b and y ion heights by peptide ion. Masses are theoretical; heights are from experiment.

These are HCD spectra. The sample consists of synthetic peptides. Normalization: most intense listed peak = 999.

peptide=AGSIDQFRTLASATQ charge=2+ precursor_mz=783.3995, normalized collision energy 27
129.066 ... 20 "b2"
147.076 ... 719 "y1"
216.098 ... 80 "b3"
248.124 ... 999 "y2"
319.161 ... 110 "y3"
329.182 ... 30 "b4"
406.193 ... 110 "y4"
444.209 ... 50 "b5"
477.230 ... 80 "y5"
488.746 ... 20 "b9 2+"
545.288 ... 50 "b10 2+"
580.807 ... 50 "b11 2+"
590.314 ... 10 "y6"
624.323 ... 60 "b12 2+"
659.841 ... 30 "b13 2+"
691.362 ... 10 "y7"
710.365 ... 70 "b14 2+"
719.336 ... 10 "b7"
847.463 ... 70 "y8"
875.437 ... 60 "b8"
976.485 ... 50 "b9"
994.532 ... 70 "y9"
1089.569 ... 150 "b10"
1122.590 ... 50 "y10"
1160.606 ... 260 "b11"
1237.617 ... 110 "y11"
1247.638 ... 140 "b12"
1318.675 ... 330 "b13"
1419.723 ... 170 "b14"

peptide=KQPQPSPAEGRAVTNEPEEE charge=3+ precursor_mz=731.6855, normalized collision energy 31
148.060 ... 440 "y1"
257.161 ... 120 "b2"
277.103 ... 190 "y2"
333.682 ... 40 "b6 2+"
382.208 ... 10 "b7 2+"
406.146 ... 30 "y3"
482.272 ... 100 "b4"
503.198 ... 659 "y4"
588.810 ... 20 "b11 2+"
624.328 ... 30 "b12 2+"
632.241 ... 30 "y5"
666.357 ... 50 "b6"
673.862 ... 190 "b13 2+"
724.386 ... 90 "b14 2+"
781.408 ... 180 "b15 2+"
845.929 ... 999 "b16 2+"
847.332 ... 20 "y7"
856.392 ... 10 "y16 2+"
894.455 ... 20 "b17 2+"
958.977 ... 310 "b18 2+"
963.489 ... 10 "b9"
1023.498 ... 110 "b19 2+"

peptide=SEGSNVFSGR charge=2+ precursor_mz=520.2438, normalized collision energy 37
175.119 ... 110 "y1"
217.082 ... 440 "b2"
232.140 ... 80 "y2"
274.103 ... 120 "b3"
319.172 ... 310 "y3"
361.135 ... 20 "b4"
466.241 ... 849 "y4"
475.178 ... 10 "b5"
565.309 ... 290 "y5"
574.247 ... 10 "b6"
679.352 ... 260 "y6"
766.384 ... 180 "y7"
823.406 ... 999 "y8"
952.448 ... 20 "y9"

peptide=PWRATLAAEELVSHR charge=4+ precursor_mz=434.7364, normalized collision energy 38
156.593 ... 30 "y2 2+"
175.119 ... 519 "y1"
200.109 ... 40 "y3 2+"
220.624 ... 20 "b3 2+"
249.643 ... 40 "y4 2+"
256.142 ... 40 "b4 2+"
284.139 ... 30 "b2"
306.666 ... 80 "b5 2+"
312.178 ... 120 "y2"
363.208 ... 80 "b6 2+"
398.727 ... 200 "b7 2+"
399.210 ... 999 "y3"
434.245 ... 200 "b8 2+"
440.240 ... 70 "b3"
498.278 ... 579 "y4"
498.767 ... 60 "b9 2+"
511.278 ... 40 "b4"
563.288 ... 20 "b10 2+"
611.362 ... 170 "y5"
612.325 ... 110 "b5"
613.330 ... 40 "y11 2+"
725.409 ... 150 "b6"
740.405 ... 70 "y6"
796.446 ... 280 "b7"
867.484 ... 300 "b8"
940.485 ... 20 "y8"
996.526 ... 220 "b9"
1125.569 ... 110 "b10"

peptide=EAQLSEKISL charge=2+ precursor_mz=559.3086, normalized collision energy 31
132.102 ... 566 "y1"
201.087 ... 122 "b2"
219.134 ... 810 "y2"
329.146 ... 377 "b3"
459.269 ... 178 "y8 2+"
460.313 ... 322 "y4"
589.356 ... 211 "y5"
676.388 ... 999 "y6"
789.472 ... 511 "y7"
899.483 ... 333 "b8"

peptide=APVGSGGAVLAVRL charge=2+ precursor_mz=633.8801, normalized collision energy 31
169.097 ... 579 "b2"
268.166 ... 220 "b3"
288.203 ... 80 "y2"
325.187 ... 180 "b4"
387.271 ... 60 "y3"
412.219 ... 100 "b5"
458.309 ... 140 "y4"
469.241 ... 40 "b6"
526.262 ... 40 "b7"
549.835 ... 40 "y12 2+"
568.333 ... 60 "b13 2+"
571.393 ... 200 "y5"
597.299 ... 50 "b8"
598.362 ... 819 "y13 2+"
670.461 ... 130 "y6"
696.367 ... 60 "b9"
741.498 ... 70 "y7"
798.520 ... 140 "y8"
809.452 ... 30 "b10"
855.541 ... 350 "y9"
880.489 ... 20 "b11"
942.573 ... 270 "y10"
999.595 ... 999 "y11"
1098.663 ... 390 "y12"

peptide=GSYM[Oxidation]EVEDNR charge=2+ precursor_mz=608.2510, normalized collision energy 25
145.061 ... 40 "b2"
175.119 ... 50 "y1"
289.162 ... 430 "y2"
308.124 ... 170 "b3"
404.189 ... 280 "y3"
454.693 ... 440 "y7 2+"
455.159 ... 210 "b4"
533.231 ... 819 "y4"
536.224 ... 919 "y8 2+"
579.740 ... 100 "y9 2+"
584.202 ... 140 "b5"
632.300 ... 649 "y5"
683.271 ... 140 "b6"
761.342 ... 999 "y6"
812.313 ... 50 "b7"
908.378 ... 629 "y7"
927.340 ... 40 "b8"
1071.441 ... 70 "y8"

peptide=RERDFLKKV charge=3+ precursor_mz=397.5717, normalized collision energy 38
118.086 ... 210 "y1"
221.630 ... 110 "b3 2+"
246.181 ... 100 "y2"
279.143 ... 999 "b4 2+"
286.151 ... 120 "b2"
352.677 ... 230 "b5 2+"
374.276 ... 20 "y3"
409.219 ... 170 "b6 2+"
442.252 ... 50 "b3"
473.267 ... 500 "b7 2+"
537.314 ... 120 "b8 2+"
557.279 ... 50 "b4"
704.347 ... 40 "b5"
817.432 ... 110 "b6"
945.526 ... 20 "b7"

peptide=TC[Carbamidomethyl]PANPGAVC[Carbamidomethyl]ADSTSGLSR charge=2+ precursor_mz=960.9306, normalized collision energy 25
262.086 ... 100 "b2"
262.151 ... 20 "y2"
430.175 ... 50 "b4"
519.289 ... 20 "y5"
544.218 ... 160 "b5"
689.325 ... 130 "y14 2+"
698.293 ... 10 "b7"
707.368 ... 40 "y7"
746.346 ... 50 "y15 2+"
769.330 ... 40 "b8"
822.395 ... 30 "y8"
830.391 ... 999 "y17 2+"
868.398 ... 50 "b9"
893.432 ... 30 "y9"
910.407 ... 30 "y18 2+"
1053.463 ... 130 "y10"
1152.531 ... 90 "y11"
1223.568 ... 30 "y12"
1280.590 ... 40 "y13"
1377.643 ... 500 "y14"
1491.686 ... 70 "y15"
1659.776 ... 70 "y17"

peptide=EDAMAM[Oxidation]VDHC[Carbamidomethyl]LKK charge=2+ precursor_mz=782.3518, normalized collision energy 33
147.113 ... 350 "y1"
245.077 ... 559 "b2"
275.208 ... 350 "y2"
316.114 ... 999 "b3"
388.292 ... 110 "y3"
447.154 ... 200 "b4"
450.242 ... 80 "y7 2+"
518.192 ... 100 "b5"
523.760 ... 80 "y8 2+"
548.323 ... 180 "y4"
559.278 ... 320 "y9 2+"
624.799 ... 250 "y10 2+"
660.317 ... 350 "y11 2+"
665.227 ... 70 "b6"
685.381 ... 619 "y5"
800.408 ... 410 "y6"
899.477 ... 370 "y7"
1016.381 ... 80 "b9"
1046.512 ... 260 "y8"
1117.549 ... 450 "y9"

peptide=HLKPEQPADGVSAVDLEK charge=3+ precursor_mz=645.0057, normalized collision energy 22
451.248 ... 666 "b8 2+"
508.762 ... 999 "b9 2+"
586.807 ... 999 "b11 2+"
600.809 ... 999 "y12 2+"
733.399 ... 333 "b6"
761.404 ... 666 "y7"
917.494 ... 333 "y9"
1032.521 ... 333 "y10"

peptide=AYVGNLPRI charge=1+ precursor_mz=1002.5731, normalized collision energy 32
235.108 ... 428 "b2"
334.176 ... 285 "b3"
385.256 ... 999 "y3"
498.340 ... 357 "y4"
505.241 ... 500 "b5"
618.325 ... 856 "b6"
669.404 ... 214 "y6"
768.473 ... 214 "y7"
871.478 ... 571 "b8"

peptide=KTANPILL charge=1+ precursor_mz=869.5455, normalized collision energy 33
230.150 ... 32 "b2"
245.186 ... 149 "y2"
301.187 ... 96 "b3"
415.230 ... 468 "b4"
455.323 ... 489 "y4"
512.283 ... 181 "b5"
569.366 ... 106 "y5"
625.367 ... 723 "b6"
738.451 ... 999 "b7"

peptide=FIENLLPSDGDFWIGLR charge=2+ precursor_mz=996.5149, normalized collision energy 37
175.119 ... 240 "y1"
261.160 ... 480 "b2"
288.203 ... 30 "y2"
345.224 ... 170 "y3"
390.202 ... 150 "b3"
458.309 ... 70 "y4"
504.245 ... 240 "b4"
617.329 ... 210 "b5"
631.812 ... 20 "y11 2+"
644.388 ... 80 "y5"
730.413 ... 10 "b6"
791.456 ... 629 "y6"
906.483 ... 20 "y7"
963.505 ... 430 "y8"
1078.532 ... 50 "y9"
1165.564 ... 60 "y10"
1262.616 ... 999 "y11"
1375.700 ... 140 "y12"
1488.785 ... 20 "y13"
1602.828 ... 20 "y14"